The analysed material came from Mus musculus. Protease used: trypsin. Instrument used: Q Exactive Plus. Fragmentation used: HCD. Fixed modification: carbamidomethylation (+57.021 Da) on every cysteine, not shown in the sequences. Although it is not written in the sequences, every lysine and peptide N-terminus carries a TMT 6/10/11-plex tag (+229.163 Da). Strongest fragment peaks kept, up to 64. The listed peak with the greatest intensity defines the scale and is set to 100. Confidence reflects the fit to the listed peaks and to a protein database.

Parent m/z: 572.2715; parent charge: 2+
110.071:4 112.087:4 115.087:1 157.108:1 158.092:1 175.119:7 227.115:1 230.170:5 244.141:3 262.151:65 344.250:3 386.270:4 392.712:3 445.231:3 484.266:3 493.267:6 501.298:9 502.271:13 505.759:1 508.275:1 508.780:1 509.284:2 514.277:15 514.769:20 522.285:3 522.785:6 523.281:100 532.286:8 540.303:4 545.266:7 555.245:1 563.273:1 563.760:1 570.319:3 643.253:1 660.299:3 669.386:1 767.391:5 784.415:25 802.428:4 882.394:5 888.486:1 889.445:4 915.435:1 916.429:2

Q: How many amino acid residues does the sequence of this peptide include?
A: Residue count: 7.

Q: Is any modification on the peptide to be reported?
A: Yes, record phosphorylation on S3.

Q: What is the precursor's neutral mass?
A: 1142.528 Da, calculated as (m/z − 1.00728) × 2.

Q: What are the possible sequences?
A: RDS[Phospho]VDSR
Conf.: almost certain

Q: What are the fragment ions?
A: 112.087 immonium R-NH3, 157.108 y1-H2O+, 158.092 y1-NH3+, 175.119 y1+, 230.170 intact tag, 244.141 y2-H2O+, 262.151 y2+, 386.270 b1+, 392.712 b5-H3PO4++, 501.298 b2+, 523.281 prec-H3PO4++, 545.266 y5-H3PO4+, 563.760 prec-NH3++, 570.319 b3-H3PO4+, 660.299 y6-H3PO4+, 669.386 b4-H3PO4+, 784.415 b5-H3PO4+, 882.394 b5+

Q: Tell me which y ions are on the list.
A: y1 and y2.